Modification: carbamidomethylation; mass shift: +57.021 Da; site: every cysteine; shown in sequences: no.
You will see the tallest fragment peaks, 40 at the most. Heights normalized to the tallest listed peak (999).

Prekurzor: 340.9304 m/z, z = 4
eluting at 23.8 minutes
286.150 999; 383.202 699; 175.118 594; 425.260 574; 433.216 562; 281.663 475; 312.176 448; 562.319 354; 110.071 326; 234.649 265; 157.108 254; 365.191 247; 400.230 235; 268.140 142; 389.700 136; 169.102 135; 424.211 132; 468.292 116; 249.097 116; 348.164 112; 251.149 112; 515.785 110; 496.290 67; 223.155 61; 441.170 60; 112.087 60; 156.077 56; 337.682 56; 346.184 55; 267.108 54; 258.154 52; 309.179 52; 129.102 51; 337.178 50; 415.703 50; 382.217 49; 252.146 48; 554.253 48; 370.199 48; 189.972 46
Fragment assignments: 175.12 [y1 +R]; 312.18 [y2 +H]; 425.26 [y3 +L]; 562.32 [y4 +H]; 281.66 [y4^2+]; 346.18 [y5^2+ +E]; 389.70 [y6^2+ +S]; 433.22 [y7^2+ +S]; 286.15 [b2 +RE]; 383.20 [b3 +P]; 496.29 [b4 +I]; 157.11 [y1-18]; 337.18 [y5-18^2+]; 424.21 [y7-18^2+]; 268.14 [b2-18]; 365.19 [b3-18]; 258.15 [a2]; 468.29 [a4]; 223.16 [internal HL-28]; 249.10 [internal EH-18]; 251.15 [internal HL]; 267.11 [internal EH]; 441.17 [internal SSEH]; 110.07 [Imm-H]; 112.09 [Imm-R-17]
Suggested sequence: REPISSEHLHR - 99%
Chemical formula: C57H93N21O18
Theoretical neutral mass: 1359.7007 Da
Cleavages seen: 9 of 10
Protein's organism: Homo sapiens
Neutral mass: 1359.692 Da

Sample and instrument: Species: Homo sapiens. Fragmentation by HCD.